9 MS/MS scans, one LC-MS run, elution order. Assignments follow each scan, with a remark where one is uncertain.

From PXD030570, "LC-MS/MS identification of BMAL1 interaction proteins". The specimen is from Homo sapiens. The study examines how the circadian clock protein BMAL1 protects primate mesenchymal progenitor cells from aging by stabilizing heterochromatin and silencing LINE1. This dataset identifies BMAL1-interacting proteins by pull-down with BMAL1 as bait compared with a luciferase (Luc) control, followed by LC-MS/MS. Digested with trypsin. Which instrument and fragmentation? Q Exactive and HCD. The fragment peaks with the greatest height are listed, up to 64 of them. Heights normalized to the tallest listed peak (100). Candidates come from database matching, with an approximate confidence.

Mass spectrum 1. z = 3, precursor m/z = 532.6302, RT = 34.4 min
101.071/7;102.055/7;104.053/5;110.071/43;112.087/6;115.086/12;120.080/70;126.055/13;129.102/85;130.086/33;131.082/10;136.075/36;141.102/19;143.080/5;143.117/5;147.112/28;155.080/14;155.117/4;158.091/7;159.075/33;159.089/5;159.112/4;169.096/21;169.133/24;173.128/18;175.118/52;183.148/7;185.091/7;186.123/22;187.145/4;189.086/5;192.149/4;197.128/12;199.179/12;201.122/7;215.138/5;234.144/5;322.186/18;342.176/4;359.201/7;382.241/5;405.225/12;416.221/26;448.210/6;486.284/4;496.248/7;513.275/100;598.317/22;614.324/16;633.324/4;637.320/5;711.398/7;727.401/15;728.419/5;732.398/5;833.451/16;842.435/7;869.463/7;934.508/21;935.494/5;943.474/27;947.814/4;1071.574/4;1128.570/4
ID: (cam)-TGLPVKTDITPGPSR [toss-up]; alternatively TGLPVK(cam)TDITPGPSR [long shot]
The doubt is over which residue is modified.
Identified fragments (first sequence):
| m/z | ion |
|---|---|
| 175.118 | y(1) |
| 359.201 | y(3) |
| 416.221 | y(4) |
| 513.275 | y(5) |
| 614.324 | y(6) |
| 727.401 | y(7) |
| 842.435 | y(8) |
| 943.474 | y(9) |
| 1071.574 | y(10) |
| 159.075 | b(1) |
| 869.463 | b(8) |
| 158.091 | y(1)-NH3 |
| 342.176 | y(3)-NH3 |
| 496.248 | y(5)-NH3 |
| 131.082 | a(1) |
| 112.087 | immonium R-NH3 |

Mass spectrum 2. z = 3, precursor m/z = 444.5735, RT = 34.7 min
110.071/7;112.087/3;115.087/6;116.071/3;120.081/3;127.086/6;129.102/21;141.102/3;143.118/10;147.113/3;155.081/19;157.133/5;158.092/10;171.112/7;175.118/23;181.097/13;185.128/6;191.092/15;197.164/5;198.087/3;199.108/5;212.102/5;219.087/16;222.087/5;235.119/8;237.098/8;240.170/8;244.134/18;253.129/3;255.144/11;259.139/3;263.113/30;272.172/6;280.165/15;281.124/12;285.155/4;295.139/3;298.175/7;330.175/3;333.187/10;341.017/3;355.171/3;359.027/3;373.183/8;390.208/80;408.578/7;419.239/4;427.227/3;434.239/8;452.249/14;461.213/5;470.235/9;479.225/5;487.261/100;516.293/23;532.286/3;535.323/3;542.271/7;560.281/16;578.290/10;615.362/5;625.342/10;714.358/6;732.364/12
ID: (ac)-THPTVPGIPGGTR [very likely]
Identified fragments:
| m/z | ion |
|---|---|
| 175.118 | y(1) |
| 333.187 | y(3) |
| 390.208 | y(4) |
| 487.261 | y(5) |
| 244.134 | y(5)++ |
| 281.124 | b(2) |
| 479.225 | b(4) |
| 578.290 | b(5) |
| 732.364 | b(7) |
| 158.092 | y(1)-NH3 |
| 259.139 | y(2)-NH3 |
| 373.183 | y(4)-NH3 |
| 470.235 | y(5)-NH3 |
| 263.113 | b(2)-H2O |
| 461.213 | b(4)-H2O |
| 560.281 | b(5)-H2O |
| 714.358 | b(7)-H2O |
| 116.071 | a(1) |
| 253.129 | a(2) |
| 127.086 | PG-CO internal |
| 143.118 | GI-CO internal |
| 155.081 | PG internal |
| 171.112 | GI internal |
| 181.097 | PT-H2O internal |
| 199.108 | PT internal |
| 212.102 | PGG internal |
| 235.119 | HP internal |
| 280.165 | PTV-H2O internal |
| 298.175 | PTV internal |
| 452.249 | PTVPG internal |
| 110.071 | immonium H |
| 112.087 | immonium R-NH3 |

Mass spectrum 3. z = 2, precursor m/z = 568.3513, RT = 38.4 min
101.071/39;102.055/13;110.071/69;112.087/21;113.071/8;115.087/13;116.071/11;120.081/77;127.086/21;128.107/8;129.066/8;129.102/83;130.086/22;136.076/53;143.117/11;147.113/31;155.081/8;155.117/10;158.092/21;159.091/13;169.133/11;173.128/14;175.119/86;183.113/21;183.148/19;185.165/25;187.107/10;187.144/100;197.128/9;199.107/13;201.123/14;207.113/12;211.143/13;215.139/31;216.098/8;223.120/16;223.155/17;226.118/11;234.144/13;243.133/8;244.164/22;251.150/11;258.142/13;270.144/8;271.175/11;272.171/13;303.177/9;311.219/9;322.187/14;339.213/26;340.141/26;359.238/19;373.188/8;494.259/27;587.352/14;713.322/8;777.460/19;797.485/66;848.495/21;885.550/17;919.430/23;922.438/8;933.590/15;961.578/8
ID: (+26)-VGRPIVEALR [very likely]
Identified fragments:
| m/z | ion |
|---|---|
| 175.119 | y(1) |
| 359.238 | y(3) |
| 587.352 | y(5) |
| 797.485 | y(7) |
| 183.113 | b(2) |
| 339.213 | b(3) |
| 777.460 | b(7) |
| 848.495 | b(8) |
| 961.578 | b(9) |
| 158.092 | y(1)-NH3 |
| 271.175 | y(2)-NH3 |
| 322.187 | b(3)-NH3 |
| 155.117 | a(2) |
| 311.219 | a(3) |
| 933.590 | a(9) |
| 102.055 | immonium E |
| 112.087 | immonium R-NH3 |

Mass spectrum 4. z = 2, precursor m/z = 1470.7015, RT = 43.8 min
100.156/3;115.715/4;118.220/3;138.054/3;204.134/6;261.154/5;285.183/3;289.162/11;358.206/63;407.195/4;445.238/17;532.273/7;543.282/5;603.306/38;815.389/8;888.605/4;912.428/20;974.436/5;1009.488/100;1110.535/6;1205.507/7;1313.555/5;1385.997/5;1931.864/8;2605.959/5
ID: (ac)-IRGSSPSSC(cam)GSSPLNITSTPPPDASSPGGK [toss-up]
Identified fragments:
| m/z | ion |
|---|---|
| 204.134 | y(2) |
| 261.154 | y(3) |
| 358.206 | y(4) |
| 445.238 | y(5) |
| 532.273 | y(6) |
| 603.306 | y(7) |
| 815.389 | y(9) |
| 912.428 | y(10) |
| 1009.488 | y(11) |
| 1110.535 | y(12) |
| 543.282 | b(5) |
| 974.436 | b(9) |
| 1205.507 | b(12) |
| 1931.864 | b(19) |

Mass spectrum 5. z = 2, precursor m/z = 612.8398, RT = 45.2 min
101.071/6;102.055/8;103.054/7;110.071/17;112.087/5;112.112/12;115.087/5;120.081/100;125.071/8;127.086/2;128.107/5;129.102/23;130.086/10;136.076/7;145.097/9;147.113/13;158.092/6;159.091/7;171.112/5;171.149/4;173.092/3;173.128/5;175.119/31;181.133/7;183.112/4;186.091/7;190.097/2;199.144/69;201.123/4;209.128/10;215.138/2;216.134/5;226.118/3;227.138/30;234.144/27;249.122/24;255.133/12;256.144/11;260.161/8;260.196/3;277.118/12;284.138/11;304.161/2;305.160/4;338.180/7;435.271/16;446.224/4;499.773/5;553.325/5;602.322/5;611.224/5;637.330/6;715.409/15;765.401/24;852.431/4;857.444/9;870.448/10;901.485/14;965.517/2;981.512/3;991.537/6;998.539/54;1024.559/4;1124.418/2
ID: (+26)-LSPWIRPDSK [likely]
Identified fragments:
| m/z | ion |
|---|---|
| 147.113 | y(1) |
| 234.144 | y(2) |
| 446.224 | y(4) |
| 602.322 | y(5) |
| 715.409 | y(6) |
| 901.485 | y(7) |
| 998.539 | y(8) |
| 499.773 | y(8)++ |
| 227.138 | b(2) |
| 991.537 | b(8) |
| 129.102 | y(1)-H2O |
| 130.086 | y(1)-NH3 |
| 216.134 | y(2)-H2O |
| 981.512 | y(8)-NH3 |
| 209.128 | b(2)-H2O |
| 112.112 | a(1) |
| 199.144 | a(2) |
| 553.325 | PWIR internal |
| 765.401 | PWIRPD internal |
| 112.087 | immonium R-NH3 |
| 159.091 | immonium W |

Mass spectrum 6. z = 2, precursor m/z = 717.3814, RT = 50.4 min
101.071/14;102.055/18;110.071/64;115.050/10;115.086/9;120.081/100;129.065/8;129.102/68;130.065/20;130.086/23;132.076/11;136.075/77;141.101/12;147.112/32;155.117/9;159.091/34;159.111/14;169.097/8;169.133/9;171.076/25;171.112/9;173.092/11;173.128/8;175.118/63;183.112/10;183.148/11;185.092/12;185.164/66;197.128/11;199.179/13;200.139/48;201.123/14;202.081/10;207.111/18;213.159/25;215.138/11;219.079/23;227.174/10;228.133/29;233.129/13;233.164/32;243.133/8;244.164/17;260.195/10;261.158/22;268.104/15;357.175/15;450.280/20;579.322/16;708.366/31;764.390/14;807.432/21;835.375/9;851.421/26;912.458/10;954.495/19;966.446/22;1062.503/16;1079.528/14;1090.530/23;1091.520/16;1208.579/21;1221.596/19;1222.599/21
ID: LVNH(ox)FVEEFKR [likely]
Identified fragments:
| m/z | ion |
|---|---|
| 175.118 | y(1) |
| 450.280 | y(3) |
| 579.322 | y(4) |
| 708.366 | y(5) |
| 807.432 | y(6) |
| 954.495 | y(7) |
| 1221.596 | y(9) |
| 213.159 | b(2) |
| 1090.530 | y(8)-NH3 |
| 185.164 | a(2) |
| 102.055 | immonium E |
| 110.071 | immonium H |
| 120.081 | immonium F |
| 1222.599 | y(9) M+1 |

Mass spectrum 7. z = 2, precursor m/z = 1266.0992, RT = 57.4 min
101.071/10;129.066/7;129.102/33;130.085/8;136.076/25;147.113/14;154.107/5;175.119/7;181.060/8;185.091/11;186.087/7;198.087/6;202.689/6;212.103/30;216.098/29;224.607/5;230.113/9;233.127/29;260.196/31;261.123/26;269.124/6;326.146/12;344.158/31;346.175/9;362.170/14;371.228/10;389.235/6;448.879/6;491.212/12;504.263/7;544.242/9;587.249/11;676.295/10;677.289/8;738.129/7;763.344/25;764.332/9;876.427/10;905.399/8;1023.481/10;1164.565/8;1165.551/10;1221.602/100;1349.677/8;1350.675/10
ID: GATNPYTEANYKPTFLSD(cam)DELK [likely]
Identified fragments:
| m/z | ion |
|---|---|
| 147.113 | y(1) |
| 260.196 | y(2) |
| 389.235 | y(3) |
| 504.263 | y(4) |
| 763.344 | y(6) |
| 876.427 | y(7) |
| 1023.481 | y(8) |
| 1221.602 | y(10) |
| 1349.677 | y(11) |
| 129.066 | b(2) |
| 230.113 | b(3) |
| 344.158 | b(4) |
| 905.399 | b(9) |
| 129.102 | y(1)-H2O |
| 130.085 | y(1)-NH3 |
| 371.228 | y(3)-H2O |
| 212.103 | b(3)-H2O |
| 326.146 | b(4)-H2O |
| 587.249 | b(6)-NH3 |
| 101.071 | a(2) |
| 186.087 | AN internal |
| 198.087 | TN-H2O internal |
| 216.098 | TN internal |
| 233.127 | PY-CO internal |
| 261.123 | PY internal |
| 346.175 | PTF internal |
| 362.170 | PYT internal |
| 491.212 | PYTE internal |
| 676.295 | PYTEAN internal |
| 136.076 | immonium Y |
| 1350.675 | y(11) M+1 |

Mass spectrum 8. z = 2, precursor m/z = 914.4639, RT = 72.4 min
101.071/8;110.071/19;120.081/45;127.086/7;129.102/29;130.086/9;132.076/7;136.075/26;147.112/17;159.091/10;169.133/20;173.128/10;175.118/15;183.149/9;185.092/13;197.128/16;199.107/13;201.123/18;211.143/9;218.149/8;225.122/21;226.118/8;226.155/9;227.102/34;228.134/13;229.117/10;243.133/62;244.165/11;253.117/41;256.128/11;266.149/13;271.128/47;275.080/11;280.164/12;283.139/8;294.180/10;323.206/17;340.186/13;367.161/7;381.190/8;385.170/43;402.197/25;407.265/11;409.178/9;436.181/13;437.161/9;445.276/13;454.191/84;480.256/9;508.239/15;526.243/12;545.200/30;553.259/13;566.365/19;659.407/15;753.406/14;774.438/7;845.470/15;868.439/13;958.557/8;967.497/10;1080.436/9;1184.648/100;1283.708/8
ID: (ac)-DLNC(cam)VPEIADTLGAVAK [very likely]
Identified fragments:
| m/z | ion |
|---|---|
| 147.112 | y(1) |
| 218.149 | y(2) |
| 445.276 | y(5) |
| 659.407 | y(7) |
| 774.438 | y(8) |
| 845.470 | y(9) |
| 958.557 | y(10) |
| 1184.648 | y(12) |
| 1283.708 | y(13) |
| 271.128 | b(2) |
| 385.170 | b(3) |
| 545.200 | b(4) |
| 129.102 | y(1)-H2O |
| 130.086 | y(1)-NH3 |
| 201.123 | y(2)-NH3 |
| 253.117 | b(2)-H2O |
| 367.161 | b(3)-H2O |
| 243.133 | a(2) |
| 228.134 | GAV internal |
| 340.186 | PEI internal |

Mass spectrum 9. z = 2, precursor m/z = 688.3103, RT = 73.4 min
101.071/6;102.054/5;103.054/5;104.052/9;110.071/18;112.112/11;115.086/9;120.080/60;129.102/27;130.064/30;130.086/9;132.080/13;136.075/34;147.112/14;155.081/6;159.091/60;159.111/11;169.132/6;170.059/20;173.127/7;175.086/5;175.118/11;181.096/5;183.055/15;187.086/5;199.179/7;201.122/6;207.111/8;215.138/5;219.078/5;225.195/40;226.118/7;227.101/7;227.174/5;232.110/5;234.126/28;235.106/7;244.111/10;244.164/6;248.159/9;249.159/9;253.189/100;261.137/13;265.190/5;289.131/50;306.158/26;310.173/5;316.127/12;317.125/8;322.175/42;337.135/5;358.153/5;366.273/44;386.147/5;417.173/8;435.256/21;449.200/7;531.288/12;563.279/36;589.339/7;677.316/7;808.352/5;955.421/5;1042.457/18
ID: WFSFMNPW(diox)TK [likely]
Identified fragments:
| m/z | ion |
|---|---|
| 147.112 | y(1) |
| 248.159 | y(2) |
| 563.279 | y(4) |
| 677.316 | y(5) |
| 808.352 | y(6) |
| 955.421 | y(7) |
| 1042.457 | y(8) |
| 129.102 | y(1)-H2O |
| 130.086 | y(1)-NH3 |
| 449.200 | y(3)-NH3 |
| 306.158 | a(2) |
| 417.173 | PW(diox)T internal |
| 104.052 | immonium M |
| 120.080 | immonium F |
| 159.091 | immonium W |